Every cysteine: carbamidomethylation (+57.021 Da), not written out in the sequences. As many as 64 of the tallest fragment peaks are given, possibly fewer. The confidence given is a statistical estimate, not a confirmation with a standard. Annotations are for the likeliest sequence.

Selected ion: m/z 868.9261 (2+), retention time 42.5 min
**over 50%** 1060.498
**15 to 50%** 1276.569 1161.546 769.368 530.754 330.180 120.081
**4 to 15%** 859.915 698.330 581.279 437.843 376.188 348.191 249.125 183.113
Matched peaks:
698.33  y(6)
769.37  y(7) +A
1060.50  y(10) +PGH
530.75  y(10) 2+
1161.55  y(11) +T
581.28  y(11) 2+
1276.57  y(12) +D
348.19  b(3) +VTF
183.11  b(2)-H2O
330.18  b(3)-H2O
859.92  precursor-H2O 2+
249.13  internal TF
376.19  internal FLD
120.08  F immonium
Best match: VTFLDTPGHAAFSSMR
Probability correct: 90%
Elemental formula: C77H117N21O23S | Calculated mass: 1735.8352 Da | Precursor error: +1.4 ppm | Intensity explained: 98% | Bonds covered: 6 of 15 | Protein: Translation initiation factor IF-2 (infB, Q9AC25) | Neutral mass: 1735.838 Da | Order taken from the database: V1-F3, P7-H9, A11-R16

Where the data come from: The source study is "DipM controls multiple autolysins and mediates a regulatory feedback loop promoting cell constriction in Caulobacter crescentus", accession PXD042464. Sample species: Caulobacter vibrioides. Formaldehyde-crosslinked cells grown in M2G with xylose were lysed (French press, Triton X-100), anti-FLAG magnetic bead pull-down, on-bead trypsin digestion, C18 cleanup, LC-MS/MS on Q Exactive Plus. Conditions of this sample: strain: NA1000 derivative; material: cells; extract: anti-FLAG co-immunoprecipitation after formaldehyde crosslinking. The enzyme used for digestion was trypsin. The fragmentation method was HCD, and the measurements were made on Q Exactive Plus.